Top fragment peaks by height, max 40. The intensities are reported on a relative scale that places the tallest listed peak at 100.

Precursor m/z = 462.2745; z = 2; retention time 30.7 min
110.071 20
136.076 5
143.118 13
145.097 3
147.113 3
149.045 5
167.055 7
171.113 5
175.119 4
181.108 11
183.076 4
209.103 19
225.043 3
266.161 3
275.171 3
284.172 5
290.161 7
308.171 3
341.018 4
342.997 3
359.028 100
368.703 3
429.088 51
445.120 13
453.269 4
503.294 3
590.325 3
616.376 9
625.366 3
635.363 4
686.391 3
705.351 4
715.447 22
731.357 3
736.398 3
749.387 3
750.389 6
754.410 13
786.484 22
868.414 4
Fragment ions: 175.119 (y1 +R) | 503.294 (y4 +LTN) | 616.376 (y5 +L) | 715.447 (y6 +V) | 786.484 (y7 +A) | 209.103 (b2 +HA) | 308.171 (b3 +V) | 290.161 (b3-18) | 181.108 (a2) | 453.269 (prec-18^2) | 110.071 (immonium H)
Top hit: HAVLLTNR
Match probability: 99%
Alternatives: none close
Chemical formula: C40H70N14O11
Mass error: -0.4 ppm
Matched intensity: 30%
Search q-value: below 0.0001
Protein match: RCC1-like domain-containing protein (CHLRE_12g498450v5, A8JGJ7)
Taxon: Chlamydomonas reinhardtii
Order taken from the database: L5-N7

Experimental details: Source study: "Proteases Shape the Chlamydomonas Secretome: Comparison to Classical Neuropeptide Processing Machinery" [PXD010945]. The sample originates from Chlamydomonas reinhardtii. Recorded for this sample: material: soluble secretome of mating gametes; extract: SDS-PAGE gel slice, tryptic digest. The enzyme used for digestion was trypsin. Instrument for these spectra: Orbitrap Fusion.